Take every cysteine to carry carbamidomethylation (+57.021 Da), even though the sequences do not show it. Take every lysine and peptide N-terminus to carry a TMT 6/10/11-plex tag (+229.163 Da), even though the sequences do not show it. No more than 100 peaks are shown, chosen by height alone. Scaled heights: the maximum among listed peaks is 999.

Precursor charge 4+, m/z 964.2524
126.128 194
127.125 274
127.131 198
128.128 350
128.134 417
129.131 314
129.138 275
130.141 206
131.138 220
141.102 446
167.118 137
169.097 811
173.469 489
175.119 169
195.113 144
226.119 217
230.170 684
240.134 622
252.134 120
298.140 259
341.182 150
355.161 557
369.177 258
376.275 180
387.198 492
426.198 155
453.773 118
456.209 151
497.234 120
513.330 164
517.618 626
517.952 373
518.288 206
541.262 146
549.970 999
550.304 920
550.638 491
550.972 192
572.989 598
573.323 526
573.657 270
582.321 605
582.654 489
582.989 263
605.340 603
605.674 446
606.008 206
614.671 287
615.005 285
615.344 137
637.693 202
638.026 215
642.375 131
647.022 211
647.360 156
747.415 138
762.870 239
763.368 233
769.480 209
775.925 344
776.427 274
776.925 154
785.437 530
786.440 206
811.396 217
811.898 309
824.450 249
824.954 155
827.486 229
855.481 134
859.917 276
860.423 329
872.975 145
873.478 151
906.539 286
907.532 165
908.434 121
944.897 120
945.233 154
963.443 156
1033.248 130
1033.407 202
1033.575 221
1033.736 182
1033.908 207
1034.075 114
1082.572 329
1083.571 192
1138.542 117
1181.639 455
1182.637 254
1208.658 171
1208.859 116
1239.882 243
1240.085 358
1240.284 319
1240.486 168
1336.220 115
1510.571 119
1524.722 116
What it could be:
1) ALVQQHPPQQHGPPPPPPPPPPASNNLSELDPDR isolated at M+3: probable
Formula: C169[13C]4H265N48[15N]O51; Theoretical neutral mass: 3849.9754 Da; Share of listed intensity explained: 50%; Protein match: Putative transcriptional repressor protein (CTHT_0070220, G0SHJ3); Protein positions: 245-278; Species: Chaetomium thermophilum; Neutral mass: 3852.980 Da (M+3 peak); Order taken from the database: A1-Q5, P7-H11, P21-D31, P32-D33
Annotated peaks: b13³⁺ at 549.970 | b13³⁺ 13C at 550.304 | intact tag at 230.170 | b12³⁺ at 517.618 | b14³⁺ at 582.321 | y3 at 387.198 | b13³⁺ 13C2 at 550.638 | b14³⁺ 13C at 582.654 | reporter at 128.134 | b12³⁺ 13C at 517.952 | reporter at 128.128 | b12²⁺ at 775.925 | y16²⁺ 13C at 860.423 | reporter at 129.131 | y15²⁺ 13C at 811.898 | b15³⁺ at 614.671 | b6 at 906.539 | b15³⁺ 13C at 615.005 | y16²⁺ at 859.917 | reporter at 129.138 | reporter at 127.125 | b12²⁺ 13C at 776.427 | b14³⁺ 13C2 at 582.989 | b13²⁺ at 824.450 | y14²⁺ at 762.870 | y14²⁺ 13C at 763.368 | reporter at 131.138 | y15²⁺ at 811.396 | b16³⁺ at 647.022 | b5 at 769.480 | b12³⁺ 13C2 at 518.288 | reporter at 130.141 | reporter at 127.131 | reporter at 126.128 | b13³⁺ 13C3 at 550.972 | y1 at 175.119 | b16³⁺ 13C at 647.360 | b13²⁺ 13C at 824.954 | b12²⁺ 13C2 at 776.925 | b14²⁺ 13C at 873.478 | b14²⁺ at 872.975 | b11²⁺ at 747.415 | b15³⁺ 13C2 at 615.344 | internal GPP at 252.134 | b6²⁺ at 453.773 | y14 at 1524.722

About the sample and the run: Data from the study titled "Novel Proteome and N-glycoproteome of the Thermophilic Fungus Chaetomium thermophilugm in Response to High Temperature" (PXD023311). Species of origin: Thermochaetoides thermophila. Sample conditions: strain: CGMCC 3.17990; material: mycelium; medium: CCM medium; time: 3 days growth; temperature: 30, 50 and 55 °C mixed in one TMT set; fraction: 1. Proteins were digested with trypsin. MS/MS on Q Exactive Plus, fragmentation by HCD.